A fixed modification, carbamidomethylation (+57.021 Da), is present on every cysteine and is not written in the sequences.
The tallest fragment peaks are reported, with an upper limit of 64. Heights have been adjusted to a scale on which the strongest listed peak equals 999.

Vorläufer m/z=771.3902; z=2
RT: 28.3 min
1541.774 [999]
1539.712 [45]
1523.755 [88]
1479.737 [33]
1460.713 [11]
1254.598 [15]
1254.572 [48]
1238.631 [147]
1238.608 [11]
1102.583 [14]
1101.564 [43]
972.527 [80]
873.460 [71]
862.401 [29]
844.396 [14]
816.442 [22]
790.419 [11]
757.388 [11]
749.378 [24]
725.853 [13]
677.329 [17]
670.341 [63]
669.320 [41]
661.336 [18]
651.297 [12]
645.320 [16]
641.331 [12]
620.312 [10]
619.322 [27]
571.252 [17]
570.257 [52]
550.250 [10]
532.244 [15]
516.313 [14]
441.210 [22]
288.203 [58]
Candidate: TTTHEVGHYLN(deam)LR (confidence 0.99)
Elemental formula: C67H104N20O22
Calculated mass: 1540.7634 Da
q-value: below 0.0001
Order taken from the database: H8-Y9, L10-N11, L12-R13
Peak annotations: y2 at 288.203, b4 at 441.210, y4 at 516.313, b5 at 570.257, y11-H2O²⁺ at 661.336, b6 at 669.320, y11²⁺ at 670.341, y6 at 816.442, y7 at 873.460, y8 at 972.527, y9 at 1101.564, y10 at 1238.631, b11 at 1254.572, p at 1541.774

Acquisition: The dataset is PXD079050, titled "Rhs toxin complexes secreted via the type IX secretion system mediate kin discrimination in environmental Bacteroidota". The sample originates from Chryseobacterium nematophagum. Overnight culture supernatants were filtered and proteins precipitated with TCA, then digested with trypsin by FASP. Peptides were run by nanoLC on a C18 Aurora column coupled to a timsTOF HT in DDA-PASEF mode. The proteins were cleaved with trypsin. The instrument in this experiment was timsTOF HT.